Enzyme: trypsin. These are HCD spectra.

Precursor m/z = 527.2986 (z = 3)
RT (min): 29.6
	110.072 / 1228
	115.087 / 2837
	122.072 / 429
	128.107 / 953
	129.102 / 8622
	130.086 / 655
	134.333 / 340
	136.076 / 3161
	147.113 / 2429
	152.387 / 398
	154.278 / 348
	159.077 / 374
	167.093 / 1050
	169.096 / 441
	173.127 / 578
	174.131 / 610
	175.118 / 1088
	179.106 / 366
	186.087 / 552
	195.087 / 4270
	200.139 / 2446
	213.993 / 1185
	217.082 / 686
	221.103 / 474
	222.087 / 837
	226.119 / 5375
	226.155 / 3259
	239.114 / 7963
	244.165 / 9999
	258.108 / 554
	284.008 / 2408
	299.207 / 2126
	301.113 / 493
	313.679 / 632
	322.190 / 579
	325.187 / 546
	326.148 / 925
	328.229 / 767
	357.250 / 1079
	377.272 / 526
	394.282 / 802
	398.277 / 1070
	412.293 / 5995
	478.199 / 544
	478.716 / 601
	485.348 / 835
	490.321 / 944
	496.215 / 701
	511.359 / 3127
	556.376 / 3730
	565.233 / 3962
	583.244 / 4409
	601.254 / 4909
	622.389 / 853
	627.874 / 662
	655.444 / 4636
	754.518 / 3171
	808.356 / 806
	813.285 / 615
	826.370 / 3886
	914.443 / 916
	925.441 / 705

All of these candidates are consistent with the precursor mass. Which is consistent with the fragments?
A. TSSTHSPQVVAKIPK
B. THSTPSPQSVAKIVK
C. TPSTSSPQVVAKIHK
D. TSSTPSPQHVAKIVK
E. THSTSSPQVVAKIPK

Candidate E. b and y ions matched in the spectrum: 12 for A, 4 for B, 1 for C, 1 for D and 15 for E.

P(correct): 99%
Fragment assignments: y2 at 244.165; y1-18 at 129.102; b2 at 239.114; int(VAKI) at 412.293; int(PQ) at 226.119; b6 at 601.254; y6 at 655.444; b6-18 at 583.244; b8 at 826.370; y5 at 556.376; y2-18 at 226.155; y7 at 754.518; int(AK) at 200.139; y1 at 147.113; int(VAK) at 299.207; immonium H at 110.072; y3 at 357.250; int(VVAK) at 398.277; y9^2 at 490.321; b3 at 326.148; y4 at 485.348; b8-18 at 808.356; y6^2 at 328.229; b9 at 925.441; b5-18 at 496.215; y12^2 at 627.874; y1-17 at 130.086; int(PQV) at 325.187; b2-18 at 221.103